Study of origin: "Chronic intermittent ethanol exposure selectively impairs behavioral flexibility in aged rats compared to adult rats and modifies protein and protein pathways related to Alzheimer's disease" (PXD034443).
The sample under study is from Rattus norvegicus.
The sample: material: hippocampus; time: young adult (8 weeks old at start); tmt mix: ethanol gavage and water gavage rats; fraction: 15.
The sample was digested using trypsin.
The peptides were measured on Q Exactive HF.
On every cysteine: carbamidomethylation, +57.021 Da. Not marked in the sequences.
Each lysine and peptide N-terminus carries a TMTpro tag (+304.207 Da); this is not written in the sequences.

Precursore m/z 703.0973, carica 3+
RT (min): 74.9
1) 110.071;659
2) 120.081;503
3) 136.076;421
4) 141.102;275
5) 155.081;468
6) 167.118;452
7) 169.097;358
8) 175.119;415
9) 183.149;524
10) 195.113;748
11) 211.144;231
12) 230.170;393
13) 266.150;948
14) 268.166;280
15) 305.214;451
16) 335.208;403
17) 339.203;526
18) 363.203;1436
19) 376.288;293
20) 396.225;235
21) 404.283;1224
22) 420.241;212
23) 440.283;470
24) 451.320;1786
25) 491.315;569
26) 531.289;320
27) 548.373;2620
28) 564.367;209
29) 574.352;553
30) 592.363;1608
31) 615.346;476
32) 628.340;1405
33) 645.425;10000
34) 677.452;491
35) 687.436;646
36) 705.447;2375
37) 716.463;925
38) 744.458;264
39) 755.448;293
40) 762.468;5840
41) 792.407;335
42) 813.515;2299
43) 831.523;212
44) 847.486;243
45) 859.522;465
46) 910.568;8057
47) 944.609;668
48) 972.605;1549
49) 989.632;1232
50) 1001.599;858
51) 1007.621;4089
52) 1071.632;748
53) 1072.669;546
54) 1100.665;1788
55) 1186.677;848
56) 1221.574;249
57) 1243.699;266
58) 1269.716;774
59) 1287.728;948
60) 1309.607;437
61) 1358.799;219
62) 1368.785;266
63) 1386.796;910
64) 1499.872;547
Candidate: VSTLGPLQPPPAPPK - very strong, 99%
Modifications: only the fixed ones
Chemical formula: C86[13C]14H165N19[15N]4O25
Theoretical neutral mass: 2106.2698 Da
Precursor mass error: +0.1 ppm
Cleavages seen: 14 of 14
Precursor neutral mass: 2106.270 Da
Stretches of unproven order: none
Fragment assignments: int PA-CO (141.102) | int GP (155.081) | int PP-CO (167.118) | int PA (169.097) | int PL-CO (183.149) | int PP (195.113) | int PL (211.144) | int PPA (266.150) | int LGP (268.166) | cleaved tag (305.214) | int PLQ (339.203) | int PPPA (363.203) | a1 (376.288) | int GPLQ (396.225) | b1 (404.283) | y1 (451.320) | b2 (491.315) | y2 (548.373) | a3 (564.367) | b3-H2O (574.352) | b3 (592.363) | y3 (645.425) | a4 (677.452) | b4-H2O (687.436) | b4 (705.447) | y4 (716.463) | b5-H2O (744.458) | b5 (762.468) | y5 (813.515) | a6 (831.523) | b6 (859.522) | y6 (910.568) | a7 (944.609) | b7 (972.605) | y7 (1007.621) | a8 (1072.669) | b8 (1100.665)